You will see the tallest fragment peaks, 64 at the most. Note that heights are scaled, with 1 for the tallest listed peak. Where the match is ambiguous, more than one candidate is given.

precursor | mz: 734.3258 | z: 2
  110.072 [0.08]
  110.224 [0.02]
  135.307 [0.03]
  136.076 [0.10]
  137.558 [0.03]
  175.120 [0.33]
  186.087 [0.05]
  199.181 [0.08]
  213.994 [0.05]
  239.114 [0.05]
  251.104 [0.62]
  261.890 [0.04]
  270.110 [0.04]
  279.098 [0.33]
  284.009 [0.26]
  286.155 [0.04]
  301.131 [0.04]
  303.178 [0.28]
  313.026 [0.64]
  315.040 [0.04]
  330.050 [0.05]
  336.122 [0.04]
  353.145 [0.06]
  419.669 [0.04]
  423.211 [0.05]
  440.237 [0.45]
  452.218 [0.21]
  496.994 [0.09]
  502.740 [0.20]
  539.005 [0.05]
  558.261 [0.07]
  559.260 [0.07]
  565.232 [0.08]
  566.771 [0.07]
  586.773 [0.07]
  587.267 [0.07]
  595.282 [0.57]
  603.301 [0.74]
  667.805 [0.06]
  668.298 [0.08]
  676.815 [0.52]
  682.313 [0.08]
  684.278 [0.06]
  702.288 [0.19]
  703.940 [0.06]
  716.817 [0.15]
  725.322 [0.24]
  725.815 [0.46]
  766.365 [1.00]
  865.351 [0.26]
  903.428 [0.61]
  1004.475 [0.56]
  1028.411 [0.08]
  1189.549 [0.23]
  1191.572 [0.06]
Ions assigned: y(1) (175.120), y(2) (303.178), y(3) (440.237), y(4) (603.301), y(5) (766.365), y(6) (903.428), y(6)^2 (452.218), y(7) (1004.475), y(7)^2 (502.740), y(8)^2 (566.771), y(9) (1189.549), y(9)^2 (595.282), y(10)^2 (676.815), b(2) (279.098), b(3) (336.122), b(5) (565.232), b(6) (702.288), b(7) (865.351), b(8) (1028.411), y(2)-17 (286.155), y(3)-17 (423.211), y(8)-17^2 (558.261), y(9)-17^2 (586.773), y(10)-18^2 (667.805), y(10)-17^2 (668.298), b(6)-18 (684.278), a(2) (251.104), precursor-18^2 (725.322), precursor-17^2 (725.815), GQ internal (186.087), TH internal (239.114), HY internal (301.131), imm H (110.072), imm Y (136.076)
Peptide call: DYGQTHYYHQR (confidence 99%)
Error: +2.9 ppm
Organism: Homo sapiens
Measured neutral mass: 1466.637 Da
Stretches of unproven order: none

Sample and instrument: Sample origin: Homo sapiens. The experiment used HCD for fragmentation.